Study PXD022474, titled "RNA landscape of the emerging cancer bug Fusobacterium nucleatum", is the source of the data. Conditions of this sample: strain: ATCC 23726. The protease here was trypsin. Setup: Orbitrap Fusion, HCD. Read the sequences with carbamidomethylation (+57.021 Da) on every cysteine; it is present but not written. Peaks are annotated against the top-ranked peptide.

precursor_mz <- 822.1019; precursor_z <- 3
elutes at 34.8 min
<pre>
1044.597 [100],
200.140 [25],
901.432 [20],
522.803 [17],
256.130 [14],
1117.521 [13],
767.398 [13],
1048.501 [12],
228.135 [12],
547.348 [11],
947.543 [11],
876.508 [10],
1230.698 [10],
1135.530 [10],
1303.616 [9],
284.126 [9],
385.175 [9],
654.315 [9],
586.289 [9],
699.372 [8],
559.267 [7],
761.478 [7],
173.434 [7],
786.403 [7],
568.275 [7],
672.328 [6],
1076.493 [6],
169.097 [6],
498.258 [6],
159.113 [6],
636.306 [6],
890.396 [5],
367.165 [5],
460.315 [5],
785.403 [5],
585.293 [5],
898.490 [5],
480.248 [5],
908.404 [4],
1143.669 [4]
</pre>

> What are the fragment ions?
y4 = 460.315 | y5 = 547.348 | y7 = 761.478 | y8 = 876.508 | y9 = 947.543 | y10 = 1044.597 | y10(2+) = 522.803 | y11 = 1143.669 | y12 = 1230.698 | b2 = 228.135 | b5 = 586.289 | b6 = 699.372 | b7 = 786.403 | b8 = 901.432 | b9 = 1048.501 | b10 = 1135.530 | b10(2+) = 568.275 | b10-H2O = 1117.521 | b10-H2O(2+) = 559.267 | b12-H2O = 1303.616 | a2 = 200.140 | PA internal = 169.097 | PAD internal = 284.126 | PADT internal = 385.175 | PADTI internal = 498.258 | PADTIS internal = 585.293

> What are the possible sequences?
NIDKDISDFSVSVPADTISSIIK 99%

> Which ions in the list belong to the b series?
b2, b5, b6, b7, b8, b9 and b10.